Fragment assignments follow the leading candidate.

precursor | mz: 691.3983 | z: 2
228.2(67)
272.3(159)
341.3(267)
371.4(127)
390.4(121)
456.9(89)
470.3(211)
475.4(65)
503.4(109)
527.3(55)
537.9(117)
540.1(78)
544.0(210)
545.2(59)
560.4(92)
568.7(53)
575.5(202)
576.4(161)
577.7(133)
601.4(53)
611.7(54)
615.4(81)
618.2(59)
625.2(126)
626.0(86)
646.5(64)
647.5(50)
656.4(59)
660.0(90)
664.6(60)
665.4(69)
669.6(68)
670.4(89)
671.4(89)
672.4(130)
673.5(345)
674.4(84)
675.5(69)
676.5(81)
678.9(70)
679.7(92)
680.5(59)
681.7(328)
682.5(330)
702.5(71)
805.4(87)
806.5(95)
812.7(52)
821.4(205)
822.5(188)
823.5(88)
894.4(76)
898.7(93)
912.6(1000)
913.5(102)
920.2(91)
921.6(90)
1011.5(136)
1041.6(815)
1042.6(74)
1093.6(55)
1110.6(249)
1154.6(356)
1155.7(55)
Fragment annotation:
272.3	y2 +PR
371.4	y3 +V
615.4	y5 +MI
702.5	y6 +S
912.6	y8 +PL
456.9	y8^2
1041.6	y9 +E
1154.6	y10 +I
228.2	b2 +NL
341.3	b3 +I
470.3	b4 +E
898.7	b8
1011.5	b9 +I
1110.6	b10 +V
1093.6	b10-17
682.5	prec-18^2
913.5	y8 iso1
1042.6	y9 iso1
1155.7	y10 iso1
Plausible peptides: {"NLIEPLSMIVPR": "secure"}
PTMs: none | Theoretical neutral mass: 1380.7799 Da | Share of listed intensity explained: 48% | Cleavages seen: 8 of 11 | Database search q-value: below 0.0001 | Residues the ladder does not order: N1-L2, P5-L6, P11-R12

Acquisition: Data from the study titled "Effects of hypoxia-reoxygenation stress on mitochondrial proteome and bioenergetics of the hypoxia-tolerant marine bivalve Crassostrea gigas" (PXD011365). Sample organism: Magallana gigas. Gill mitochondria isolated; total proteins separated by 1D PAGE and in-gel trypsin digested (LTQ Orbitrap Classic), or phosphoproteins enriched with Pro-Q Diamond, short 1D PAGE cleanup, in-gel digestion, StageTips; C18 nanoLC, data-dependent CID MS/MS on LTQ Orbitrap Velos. Experimental condition: material: gill mitochondria; extract: phosphoprotein-enriched mitochondrial proteins. Proteins were proteolysed with trypsin. Low-resolution MS/MS; allow 0.5 m/z on fragment masses.